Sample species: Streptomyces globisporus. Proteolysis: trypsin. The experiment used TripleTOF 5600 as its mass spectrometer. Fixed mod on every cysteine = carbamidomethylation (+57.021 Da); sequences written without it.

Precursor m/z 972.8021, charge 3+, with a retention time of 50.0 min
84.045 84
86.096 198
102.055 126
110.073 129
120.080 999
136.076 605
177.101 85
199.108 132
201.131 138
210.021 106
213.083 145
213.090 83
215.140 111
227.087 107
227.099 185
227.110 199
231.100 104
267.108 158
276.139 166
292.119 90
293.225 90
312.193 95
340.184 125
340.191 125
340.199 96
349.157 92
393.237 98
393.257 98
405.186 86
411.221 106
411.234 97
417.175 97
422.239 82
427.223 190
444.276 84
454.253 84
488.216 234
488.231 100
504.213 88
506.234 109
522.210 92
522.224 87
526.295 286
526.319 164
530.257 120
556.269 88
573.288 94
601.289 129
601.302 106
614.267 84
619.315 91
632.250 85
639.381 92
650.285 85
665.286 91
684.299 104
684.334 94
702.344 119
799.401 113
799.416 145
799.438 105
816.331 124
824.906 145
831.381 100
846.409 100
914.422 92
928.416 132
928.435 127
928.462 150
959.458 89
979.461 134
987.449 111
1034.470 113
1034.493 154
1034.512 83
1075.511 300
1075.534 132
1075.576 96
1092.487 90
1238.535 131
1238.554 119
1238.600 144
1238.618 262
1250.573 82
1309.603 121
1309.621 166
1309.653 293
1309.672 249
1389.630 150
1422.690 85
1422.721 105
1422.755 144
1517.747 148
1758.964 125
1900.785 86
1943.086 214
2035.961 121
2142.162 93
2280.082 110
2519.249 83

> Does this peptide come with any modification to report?
No, nothing to report.

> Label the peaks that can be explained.
mz,ion
84.05,imm E-H2O
86.10,imm L/I
102.06,imm E
110.07,imm H
120.08,imm F
136.08,imm Y
276.14,b3
340.19,internal PEI
405.19,b4
488.22,b5-H2O
506.23,b5
526.30,y4
601.30,b6-H2O
619.32,b6
639.38,y5
702.34,b7-H2O
799.42,y6
824.91,y13^2
831.38,b8-H2O
928.46,y7
959.46,b10-H2O
1034.49,y17^2
1075.53,y8
1238.60,y9
1250.57,b12-H2O
1309.62,y10
1422.72,y11
2280.08,y19-H2O

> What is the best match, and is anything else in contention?
AGFETLTEAGYQPEIAYFECLHELK
Match probability: 99%
Next best: nothing close